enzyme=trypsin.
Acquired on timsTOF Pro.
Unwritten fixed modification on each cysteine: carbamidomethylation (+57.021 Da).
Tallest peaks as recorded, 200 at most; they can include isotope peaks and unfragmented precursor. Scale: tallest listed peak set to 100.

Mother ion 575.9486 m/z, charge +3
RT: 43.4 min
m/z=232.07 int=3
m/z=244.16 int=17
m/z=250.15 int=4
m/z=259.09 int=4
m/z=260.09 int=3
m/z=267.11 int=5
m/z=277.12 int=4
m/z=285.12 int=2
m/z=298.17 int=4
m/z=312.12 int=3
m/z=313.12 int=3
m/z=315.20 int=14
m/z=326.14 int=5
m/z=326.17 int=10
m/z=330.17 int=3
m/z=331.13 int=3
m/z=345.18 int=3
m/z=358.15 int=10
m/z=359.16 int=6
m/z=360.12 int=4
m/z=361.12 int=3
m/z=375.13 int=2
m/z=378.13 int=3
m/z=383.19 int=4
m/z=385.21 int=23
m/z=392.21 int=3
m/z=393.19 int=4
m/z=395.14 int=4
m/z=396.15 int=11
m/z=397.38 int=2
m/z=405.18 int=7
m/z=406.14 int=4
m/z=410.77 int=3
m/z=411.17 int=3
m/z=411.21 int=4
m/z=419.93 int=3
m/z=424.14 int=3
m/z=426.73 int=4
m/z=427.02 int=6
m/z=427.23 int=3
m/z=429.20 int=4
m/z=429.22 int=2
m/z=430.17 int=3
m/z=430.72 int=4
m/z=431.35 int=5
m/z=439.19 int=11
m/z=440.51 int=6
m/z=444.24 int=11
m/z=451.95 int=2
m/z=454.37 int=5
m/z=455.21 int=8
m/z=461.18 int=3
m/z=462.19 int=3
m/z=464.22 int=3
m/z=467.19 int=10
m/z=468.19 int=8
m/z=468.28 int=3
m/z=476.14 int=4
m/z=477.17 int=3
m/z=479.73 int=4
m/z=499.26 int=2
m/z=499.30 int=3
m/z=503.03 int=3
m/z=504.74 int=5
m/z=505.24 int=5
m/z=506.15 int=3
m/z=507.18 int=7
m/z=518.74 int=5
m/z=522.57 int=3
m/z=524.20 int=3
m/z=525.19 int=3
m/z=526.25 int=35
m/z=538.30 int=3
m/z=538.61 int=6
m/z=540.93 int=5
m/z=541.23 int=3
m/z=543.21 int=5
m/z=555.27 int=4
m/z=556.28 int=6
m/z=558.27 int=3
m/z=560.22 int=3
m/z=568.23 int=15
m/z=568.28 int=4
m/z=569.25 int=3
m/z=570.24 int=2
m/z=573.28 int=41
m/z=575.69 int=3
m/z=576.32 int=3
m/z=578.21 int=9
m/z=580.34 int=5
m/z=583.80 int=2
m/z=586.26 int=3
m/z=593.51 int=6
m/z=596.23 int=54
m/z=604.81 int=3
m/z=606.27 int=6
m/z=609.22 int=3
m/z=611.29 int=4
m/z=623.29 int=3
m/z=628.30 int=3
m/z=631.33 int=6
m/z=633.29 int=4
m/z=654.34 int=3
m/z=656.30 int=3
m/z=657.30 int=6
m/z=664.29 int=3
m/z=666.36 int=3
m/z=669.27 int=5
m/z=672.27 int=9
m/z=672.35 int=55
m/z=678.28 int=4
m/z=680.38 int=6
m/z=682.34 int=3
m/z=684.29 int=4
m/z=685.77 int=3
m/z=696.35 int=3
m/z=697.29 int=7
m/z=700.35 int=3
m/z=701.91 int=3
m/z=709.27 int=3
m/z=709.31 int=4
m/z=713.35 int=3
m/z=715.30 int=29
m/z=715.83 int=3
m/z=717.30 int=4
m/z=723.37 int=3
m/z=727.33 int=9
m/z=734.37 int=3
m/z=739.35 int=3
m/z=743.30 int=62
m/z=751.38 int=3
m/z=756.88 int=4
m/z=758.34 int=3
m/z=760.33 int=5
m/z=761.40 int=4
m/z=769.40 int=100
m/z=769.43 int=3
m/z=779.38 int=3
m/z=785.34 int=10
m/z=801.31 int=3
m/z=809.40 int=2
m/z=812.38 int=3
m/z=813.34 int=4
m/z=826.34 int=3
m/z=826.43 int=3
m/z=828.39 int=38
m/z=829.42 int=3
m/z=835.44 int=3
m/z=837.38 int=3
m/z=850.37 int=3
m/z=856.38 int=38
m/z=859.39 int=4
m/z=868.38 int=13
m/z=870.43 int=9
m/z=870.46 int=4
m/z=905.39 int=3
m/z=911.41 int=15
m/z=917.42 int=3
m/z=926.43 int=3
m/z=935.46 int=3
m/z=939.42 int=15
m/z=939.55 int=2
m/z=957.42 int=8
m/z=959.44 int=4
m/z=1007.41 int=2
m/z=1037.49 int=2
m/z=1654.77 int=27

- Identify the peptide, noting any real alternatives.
  - AEEHEFLTPVEEAPK (99%)

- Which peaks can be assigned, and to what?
  244.16 y2, 259.09 internal EE, 267.11 internal EH, 277.12 internal EF, 298.17 y3-NH3, 312.12 b3-H2O, 315.20 y3, 326.17 internal PVE, 385.21 y7++, 396.15 internal EEH, 426.73 y8-H2O++, 427.23 y8-H2O++ iso1, 429.20 internal VEEA, 439.19 a4, 444.24 y4, 467.19 b4, 518.74 b9-H2O++, 525.19 internal EEHE, 526.25 internal PVEEA, 555.27 y5-H2O, 568.23 a5, 568.28 b10-H2O++, 573.28 y5, 578.21 b5-H2O, 596.23 b5, 654.34 y6-H2O, 672.35 y6, 715.30 a6, 743.30 b6, 769.40 y7, 828.39 a7, 856.38 b7, 870.46 y8, 939.42 b8-H2O, 957.42 b8, 1654.77 y14